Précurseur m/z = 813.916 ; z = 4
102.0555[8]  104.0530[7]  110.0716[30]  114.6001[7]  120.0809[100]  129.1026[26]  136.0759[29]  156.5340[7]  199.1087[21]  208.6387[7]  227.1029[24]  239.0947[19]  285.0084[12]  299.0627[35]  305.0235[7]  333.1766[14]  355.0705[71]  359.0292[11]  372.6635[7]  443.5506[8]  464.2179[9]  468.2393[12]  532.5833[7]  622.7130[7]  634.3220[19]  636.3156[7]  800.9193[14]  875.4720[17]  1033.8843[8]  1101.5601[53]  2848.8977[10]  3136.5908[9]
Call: RAAEISKFDLVTHMIYEFPELQGIMGEK (confidence 60%)
Labelled peaks: 102.0555 -> Imm-E, 104.0530 -> Imm-M, 110.0716 -> Imm-H, 120.0809 -> Imm-F, 129.1026 -> y1-H2O, 136.0759 -> Imm-Y, 199.1087 -> int PE-CO, 227.1029 -> int PE, 333.1766 -> y3, 464.2179 -> y4, 634.3220 -> y6, 875.4720 -> y8, 1101.5601 -> y10

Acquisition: The biological source of the sample is Bacillus subtilis subsp. subtilis str. 168. Sample conditions: strain: 168. The digesting enzyme was trypsin. Mass spectrometer: Q Exactive.